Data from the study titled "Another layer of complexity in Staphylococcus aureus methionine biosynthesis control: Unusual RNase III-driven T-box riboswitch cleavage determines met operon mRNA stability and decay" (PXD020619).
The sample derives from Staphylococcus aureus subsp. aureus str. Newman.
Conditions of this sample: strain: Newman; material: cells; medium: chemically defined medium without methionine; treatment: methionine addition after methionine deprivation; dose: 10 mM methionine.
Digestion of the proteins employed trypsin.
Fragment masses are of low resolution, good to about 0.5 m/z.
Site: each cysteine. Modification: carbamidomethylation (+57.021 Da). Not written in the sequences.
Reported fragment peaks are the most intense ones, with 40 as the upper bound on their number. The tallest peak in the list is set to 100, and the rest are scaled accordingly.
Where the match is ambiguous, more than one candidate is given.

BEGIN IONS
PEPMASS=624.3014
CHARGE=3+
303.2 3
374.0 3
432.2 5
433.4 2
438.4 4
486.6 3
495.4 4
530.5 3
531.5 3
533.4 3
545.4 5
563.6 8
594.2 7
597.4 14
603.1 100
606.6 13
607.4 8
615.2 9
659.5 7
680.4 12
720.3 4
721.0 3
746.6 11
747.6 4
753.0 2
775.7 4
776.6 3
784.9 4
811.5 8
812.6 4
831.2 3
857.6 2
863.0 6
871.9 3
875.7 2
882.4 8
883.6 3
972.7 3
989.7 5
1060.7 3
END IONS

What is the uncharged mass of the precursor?
The value is 1869.882 Da, the product of (m/z − 1.00728) and 3.

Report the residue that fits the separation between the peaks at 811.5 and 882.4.
The match is alanine (A): gap 70.9, residue mass 71.0.

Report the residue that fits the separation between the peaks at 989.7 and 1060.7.
Subtraction gives 71.0, which matches the residue mass of alanine (A) (71.0).

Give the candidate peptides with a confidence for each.
M(ox)RQTFMANESNIERK
Confidence in the match: 85%
Lower-ranked matches: MRQTFM(ox)ANESNIERK (confidence 10%)

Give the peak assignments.
606.6  b10++
680.4  b5
746.6  y6
563.6  b9++
811.5  b6
882.4  b7
659.5  y5
545.4  y4
989.7  y8
747.6  y6 isotope
495.4  y8++
438.4  y7++
812.6  b6 isotope
303.2  y2
1060.7  y9
533.4  b4
883.6  b7 isotope
875.7  y7

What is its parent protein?
Large ribosomal subunit protein uL13 (rplM, A6QJ60), residues 1 to 15.

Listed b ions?
b4, b5, b6, b7, b9 and b10.